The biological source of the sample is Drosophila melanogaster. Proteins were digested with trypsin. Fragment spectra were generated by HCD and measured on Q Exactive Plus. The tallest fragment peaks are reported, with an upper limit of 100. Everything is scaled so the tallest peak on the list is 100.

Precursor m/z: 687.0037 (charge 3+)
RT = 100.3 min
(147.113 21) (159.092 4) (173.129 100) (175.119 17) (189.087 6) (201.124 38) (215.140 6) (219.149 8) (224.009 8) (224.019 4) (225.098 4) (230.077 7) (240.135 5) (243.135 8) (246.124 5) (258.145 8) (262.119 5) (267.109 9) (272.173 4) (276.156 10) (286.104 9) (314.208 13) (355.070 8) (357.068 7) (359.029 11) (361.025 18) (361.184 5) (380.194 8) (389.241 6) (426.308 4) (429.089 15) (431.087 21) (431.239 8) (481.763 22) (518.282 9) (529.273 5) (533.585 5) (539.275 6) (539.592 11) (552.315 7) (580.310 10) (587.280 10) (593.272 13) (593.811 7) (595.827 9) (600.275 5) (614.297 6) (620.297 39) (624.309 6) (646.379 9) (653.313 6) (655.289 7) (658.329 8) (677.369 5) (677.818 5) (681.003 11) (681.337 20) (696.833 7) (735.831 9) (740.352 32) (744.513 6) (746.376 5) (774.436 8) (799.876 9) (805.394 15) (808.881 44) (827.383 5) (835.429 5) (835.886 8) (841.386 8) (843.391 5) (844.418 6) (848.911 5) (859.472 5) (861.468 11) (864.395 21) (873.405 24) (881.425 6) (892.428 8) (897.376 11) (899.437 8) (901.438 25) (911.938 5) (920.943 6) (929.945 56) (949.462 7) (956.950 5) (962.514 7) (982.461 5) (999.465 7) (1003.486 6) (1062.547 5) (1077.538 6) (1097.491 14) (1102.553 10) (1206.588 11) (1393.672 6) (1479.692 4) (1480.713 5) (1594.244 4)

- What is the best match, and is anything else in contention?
  SILEHSWEDTSQKEIEK (0.99)

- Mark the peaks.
  y1 147.113
imm W 159.092
a2 173.129
TS internal 189.087
b2 201.124
LE-CO internal 215.140
HS internal 225.098
LE internal 243.135
y2-H2O 258.145
EH internal 267.109
y2 276.156
b3 314.208
LEH internal 380.194
y3 389.241
y7 2+ 431.239
y8 2+ 481.763
y4 518.282
y9 2+ 539.275
a5 552.315
b5 580.310
y15 3+ 620.297
y5 646.379
p-H2O 3+ 681.003
p-H2O 3+ isotope 681.337
y11 2+ 696.833
y12 2+ 740.352
y6 774.436
y13-H2O 2+ 799.876
y13 2+ 808.881
b14 2+ 835.886
y7 861.468
y14-H2O 2+ 864.395
y14 2+ 873.405
b15 2+ 892.428
y15-H2O 2+ 920.943
y15 2+ 929.945
b16 2+ 956.950
y8 962.514
b8 982.461
y9 1077.538
b9 1097.491
y10 1206.588
y12 1479.692